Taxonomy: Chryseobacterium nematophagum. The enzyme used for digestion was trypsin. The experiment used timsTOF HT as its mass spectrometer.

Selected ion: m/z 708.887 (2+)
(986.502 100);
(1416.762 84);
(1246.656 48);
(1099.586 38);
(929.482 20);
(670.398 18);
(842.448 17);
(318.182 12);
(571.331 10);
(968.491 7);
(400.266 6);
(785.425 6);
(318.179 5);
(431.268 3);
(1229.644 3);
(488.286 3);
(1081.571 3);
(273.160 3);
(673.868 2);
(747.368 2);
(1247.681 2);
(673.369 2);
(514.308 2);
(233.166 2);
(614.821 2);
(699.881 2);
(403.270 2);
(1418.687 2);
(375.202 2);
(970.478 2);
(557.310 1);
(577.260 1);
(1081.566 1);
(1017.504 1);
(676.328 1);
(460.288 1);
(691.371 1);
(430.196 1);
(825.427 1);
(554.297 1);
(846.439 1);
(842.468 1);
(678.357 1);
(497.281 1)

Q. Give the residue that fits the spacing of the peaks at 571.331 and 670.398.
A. Delta = 99.067; match: valine (V) (residue mass 99.068).

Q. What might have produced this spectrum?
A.
1) AVFIGSGDVGNPKR, 99%

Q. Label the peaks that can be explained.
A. 318.182 b3, 400.266 y3, 403.270 a4, 431.268 b4, 488.286 b5, 497.281 y4-NH3, 514.308 y4, 557.310 b6-H2O, 571.331 y5, 614.821 y12-H2O 2+, 670.398 y6, 673.369 y13 2+, 673.868 y13 2+ isotope, 699.881 parent-H2O 2+, 747.368 b8, 785.425 y7, 825.427 y8-NH3, 842.448 y8, 846.439 b9, 929.482 y9, 968.491 y10-H2O, 986.502 y10, 1017.504 b11, 1081.571 y11-H2O, 1099.586 y11, 1246.656 y12, 1416.762 parent

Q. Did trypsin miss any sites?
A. Count: 1. Location: after K13.

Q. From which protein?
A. DUF4270 family protein (D1632_15710, A0A3M7L9W1), residues 499 to 512.

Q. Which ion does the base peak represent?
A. The ion observed at m/z 986.502 is y10. It represents the last 10 residues (GSGDVGNPKR), charge 1+.